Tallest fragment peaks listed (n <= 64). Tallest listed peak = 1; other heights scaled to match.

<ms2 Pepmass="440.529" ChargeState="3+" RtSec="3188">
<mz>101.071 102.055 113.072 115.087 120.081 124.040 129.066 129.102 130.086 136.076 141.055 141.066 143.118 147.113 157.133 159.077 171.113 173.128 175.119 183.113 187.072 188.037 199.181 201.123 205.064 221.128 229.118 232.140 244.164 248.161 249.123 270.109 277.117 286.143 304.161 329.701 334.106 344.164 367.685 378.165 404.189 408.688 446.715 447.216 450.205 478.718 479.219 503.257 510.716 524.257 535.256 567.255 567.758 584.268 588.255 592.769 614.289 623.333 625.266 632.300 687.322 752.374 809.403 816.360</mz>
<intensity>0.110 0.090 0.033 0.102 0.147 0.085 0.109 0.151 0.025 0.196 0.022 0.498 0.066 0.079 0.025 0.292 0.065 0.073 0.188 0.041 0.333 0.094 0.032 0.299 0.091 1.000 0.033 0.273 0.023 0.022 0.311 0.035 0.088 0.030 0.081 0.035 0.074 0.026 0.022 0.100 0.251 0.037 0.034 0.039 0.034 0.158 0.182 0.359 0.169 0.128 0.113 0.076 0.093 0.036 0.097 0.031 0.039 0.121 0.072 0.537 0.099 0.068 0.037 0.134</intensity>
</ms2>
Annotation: y(1) (175.119), y(2) (304.161), y(4) (588.255), y(5) (687.322), y(5) 2+ (344.164), y(6) (816.360), y(6) 2+ (408.688), y(8) 2+ (510.716), y(9) 2+ (567.255), b(2) (187.072), y(4)-CH4SO (524.257), y(8)-CH4SO 2+ (478.718), y(9)-CH4SO 2+ (535.256), a(2) (159.077), imm(E) (102.055), y(8)-CH4SO 2+ M+1 (479.219), y(9) 2+ M+1 (567.758)
Peptide: ADLGM[+15.9949]EVM[+15.9949]HER
ID confidence: high
Could also be: nothing close
Molecular formula: C52H86N16O20S2; Matched intensity: 27%; Bond coverage: 7 of 10; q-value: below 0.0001; Observed mass: 1318.565 Da; Order not shown by the fragments: A1-D2, G4-M5, M8-H9

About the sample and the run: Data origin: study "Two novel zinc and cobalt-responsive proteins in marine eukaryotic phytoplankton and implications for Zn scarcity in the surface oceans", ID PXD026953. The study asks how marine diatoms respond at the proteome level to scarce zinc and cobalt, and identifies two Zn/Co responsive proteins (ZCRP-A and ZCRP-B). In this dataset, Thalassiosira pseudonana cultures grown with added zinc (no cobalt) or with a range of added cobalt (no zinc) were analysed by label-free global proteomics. Recorded for this sample: organism: Thalassiosira pseudonana; strain: CCMP1335; material: whole cells; treatment: zinc added (no cobalt); time: log phase; medium: EDTA-buffered trace metal seawater medium. The proteins underwent trypsin digestion. Data were collected on Q Exactive.